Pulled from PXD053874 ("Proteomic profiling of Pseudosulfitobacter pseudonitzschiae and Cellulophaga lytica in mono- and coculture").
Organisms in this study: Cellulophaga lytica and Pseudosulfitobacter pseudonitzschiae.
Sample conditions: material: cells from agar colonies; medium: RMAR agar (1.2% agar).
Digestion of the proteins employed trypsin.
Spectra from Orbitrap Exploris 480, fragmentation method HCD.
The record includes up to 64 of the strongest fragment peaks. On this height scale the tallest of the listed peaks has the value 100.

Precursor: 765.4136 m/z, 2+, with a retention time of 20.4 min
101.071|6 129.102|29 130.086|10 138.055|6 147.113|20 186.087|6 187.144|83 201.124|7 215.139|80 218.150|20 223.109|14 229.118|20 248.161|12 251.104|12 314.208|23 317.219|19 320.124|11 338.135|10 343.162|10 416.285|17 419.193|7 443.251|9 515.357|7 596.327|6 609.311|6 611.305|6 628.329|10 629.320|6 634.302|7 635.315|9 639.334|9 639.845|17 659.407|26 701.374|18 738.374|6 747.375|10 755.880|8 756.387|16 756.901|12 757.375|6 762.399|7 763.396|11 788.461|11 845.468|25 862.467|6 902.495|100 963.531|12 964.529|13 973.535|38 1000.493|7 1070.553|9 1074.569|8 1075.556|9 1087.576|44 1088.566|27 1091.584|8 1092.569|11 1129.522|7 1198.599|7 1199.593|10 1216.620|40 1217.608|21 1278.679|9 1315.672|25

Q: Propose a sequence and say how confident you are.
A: TIVENAGGEGSVVVAK (confidence 99%)

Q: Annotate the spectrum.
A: 147.113 y1 | 218.150 y2 | 317.219 y3 | 416.285 y4 | 515.357 y5 | 659.407 y7 | 845.468 y9 | 902.495 y10 | 973.535 y11 | 1087.576 y12 | 1216.620 y13 | 215.139 b2 | 314.208 b3 | 443.251 b4 | 628.329 b6 | 129.102 y1-H2O | 130.086 y1-NH3 | 201.124 y2-NH3 | 1070.553 y12-NH3 | 1198.599 y13-H2O | 1199.593 y13-NH3 | 611.305 b6-NH3 | 187.144 a2 | 756.901 prec-NH3^2 | 186.087 internal NA | 229.118 internal VE | 343.162 internal VEN

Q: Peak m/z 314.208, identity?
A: Assignment for m/z 314.208: b3, i.e. the first 3 residues (TIV), charge 1+.

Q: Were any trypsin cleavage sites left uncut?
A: No, none.